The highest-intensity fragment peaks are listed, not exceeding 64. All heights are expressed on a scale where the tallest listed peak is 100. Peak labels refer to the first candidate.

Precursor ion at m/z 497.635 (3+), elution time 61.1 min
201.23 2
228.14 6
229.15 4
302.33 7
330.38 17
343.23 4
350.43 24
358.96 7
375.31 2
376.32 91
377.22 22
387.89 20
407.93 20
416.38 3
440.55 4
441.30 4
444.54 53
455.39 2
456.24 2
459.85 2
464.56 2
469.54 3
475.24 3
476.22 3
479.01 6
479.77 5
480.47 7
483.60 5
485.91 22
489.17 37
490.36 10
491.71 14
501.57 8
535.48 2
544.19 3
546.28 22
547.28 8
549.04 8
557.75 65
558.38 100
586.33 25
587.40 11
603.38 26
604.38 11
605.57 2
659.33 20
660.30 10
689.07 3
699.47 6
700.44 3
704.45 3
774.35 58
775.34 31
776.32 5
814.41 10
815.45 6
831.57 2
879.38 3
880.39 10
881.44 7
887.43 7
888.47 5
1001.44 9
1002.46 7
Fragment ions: {"b(4)++": 330.38, "y(4)++": 358.96, "y(1)": 376.32, "y(1) 13C": 377.22, "b(5)++": 387.89, "y(5)++": 416.38, "b(6)++": 444.54, "b(2)": 475.24, "y(2)": 489.17, "y(2) 13C": 490.36, "b(3)": 546.28, "b(3) 13C": 547.28, "b(8)++": 557.75, "y(3)-NH3": 586.33, "y(3)-NH3 13C": 587.40, "y(3)": 603.38, "y(3) 13C": 604.38, "b(4)": 659.33, "b(4) 13C": 660.30, "y(4)-NH3": 699.47, "b(5)": 774.35, "b(5) 13C": 775.34, "y(5)-NH3": 814.41, "y(5)-NH3 13C": 815.45, "y(5)": 831.57, "b(6)": 887.43, "b(6) 13C": 888.47, "b(7)": 1001.44, "b(7) 13C": 1002.46}
Shortlist: {"[TMT6plex]-MNALDLNLK[TMT6plex] with an M+1 precursor": "90%", "[TMT6plex]-EMLERLNK[TMT6plex]": "5%"}
The evidence is split between these peptides.
Calculated mass: 1488.8740 Da; Precursor neutral mass: 1489.883 Da (M+1 peak)

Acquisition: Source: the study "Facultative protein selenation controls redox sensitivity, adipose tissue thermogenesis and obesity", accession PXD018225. The biological material was derived from Mus musculus. The digest was prepared with trypsin. The spectra come from LTQ Orbitrap Velos, and fragmentation was by CID. Expect fragment mass errors of up to 0.5 m/z.